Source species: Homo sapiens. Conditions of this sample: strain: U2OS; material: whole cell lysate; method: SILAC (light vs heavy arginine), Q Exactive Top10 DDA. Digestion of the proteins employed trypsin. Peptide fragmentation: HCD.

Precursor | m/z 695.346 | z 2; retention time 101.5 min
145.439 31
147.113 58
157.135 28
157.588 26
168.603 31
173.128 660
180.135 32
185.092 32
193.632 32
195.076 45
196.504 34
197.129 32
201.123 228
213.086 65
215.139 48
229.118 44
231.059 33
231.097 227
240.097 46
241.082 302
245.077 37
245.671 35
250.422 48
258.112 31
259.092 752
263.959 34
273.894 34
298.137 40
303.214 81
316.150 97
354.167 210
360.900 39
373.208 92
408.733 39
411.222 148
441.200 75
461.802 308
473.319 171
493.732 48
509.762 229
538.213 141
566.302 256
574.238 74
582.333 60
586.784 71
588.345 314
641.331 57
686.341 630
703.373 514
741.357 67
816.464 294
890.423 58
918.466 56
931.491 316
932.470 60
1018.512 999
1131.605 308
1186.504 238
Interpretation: EQ[+0.9840]ISDIDDAVRK
Confidence: very strong
Elemental formula: C57H96N16O24; Calculated mass: 1388.6783 Da; Share of listed intensity explained: 76%; Backbone bonds with an ion: 9 of 11; Protein's organism: Homo sapiens; Neutral mass: 1388.677 Da; Order not shown by the fragments: E1-Q2, A9-V10
Explained peaks: y9 at 1018.512; b2 at 259.092; internal IS-CO at 173.128; p-H2O²⁺ at 686.341; y6 at 703.373; y8 at 931.491; y5 at 588.345; y10 at 1131.605; b2-H2O at 241.082; y7 at 816.464; y10²⁺ at 566.302; y9²⁺ at 509.762; internal IS at 201.123; a2 at 231.097; b3-H2O at 354.167; y4 at 473.319; internal ISD at 316.150; y2 at 303.214; b4-H2O at 441.200; b5 at 574.238; y1 at 147.113; internal DI at 229.118; y7²⁺ at 408.733; internal DD at 231.059